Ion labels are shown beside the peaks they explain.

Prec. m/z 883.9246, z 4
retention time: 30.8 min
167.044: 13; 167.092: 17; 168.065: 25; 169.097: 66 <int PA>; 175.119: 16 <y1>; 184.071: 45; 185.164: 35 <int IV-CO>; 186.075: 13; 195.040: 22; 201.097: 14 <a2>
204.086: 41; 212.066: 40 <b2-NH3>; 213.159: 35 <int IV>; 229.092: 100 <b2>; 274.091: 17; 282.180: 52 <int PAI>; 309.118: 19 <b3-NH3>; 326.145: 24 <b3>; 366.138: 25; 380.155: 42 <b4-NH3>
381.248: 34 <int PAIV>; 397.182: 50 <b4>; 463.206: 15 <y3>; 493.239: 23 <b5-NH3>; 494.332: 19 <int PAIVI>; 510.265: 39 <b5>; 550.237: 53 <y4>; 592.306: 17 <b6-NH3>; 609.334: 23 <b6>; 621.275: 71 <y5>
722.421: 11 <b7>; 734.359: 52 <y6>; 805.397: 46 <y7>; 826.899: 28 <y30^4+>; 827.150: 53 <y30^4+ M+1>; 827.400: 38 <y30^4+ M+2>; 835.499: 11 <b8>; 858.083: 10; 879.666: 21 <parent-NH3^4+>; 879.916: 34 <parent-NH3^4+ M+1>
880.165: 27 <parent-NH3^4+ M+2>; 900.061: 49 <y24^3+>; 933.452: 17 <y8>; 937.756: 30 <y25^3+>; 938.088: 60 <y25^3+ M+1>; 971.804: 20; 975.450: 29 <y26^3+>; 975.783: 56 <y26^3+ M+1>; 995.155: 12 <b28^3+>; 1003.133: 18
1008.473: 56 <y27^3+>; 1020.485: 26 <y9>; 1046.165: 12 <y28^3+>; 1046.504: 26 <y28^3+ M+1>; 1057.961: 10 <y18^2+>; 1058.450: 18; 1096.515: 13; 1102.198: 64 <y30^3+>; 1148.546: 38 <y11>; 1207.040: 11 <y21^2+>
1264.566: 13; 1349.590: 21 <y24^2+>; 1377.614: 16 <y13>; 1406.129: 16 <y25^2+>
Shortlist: {"NNPAIVIIGNNGQIH[Carbamidomethyl]YDHQNDGASQALASC[Carbamidomethyl]QR": 0.35, "NNPAIVIIGNNGQIHYDH[Carbamidomethyl]QNDGASQALASC[Carbamidomethyl]QR": 0.35, "NNPAIVIIGNNGQIHYD[Carbamidomethyl]HQNDGASQALASC[Carbamidomethyl]QR": 0.05, "something else": 0.25}
Observed mass: 3531.669 Da

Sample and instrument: The peptides result from digestion with trypsin. The spectra were recorded with HCD fragmentation.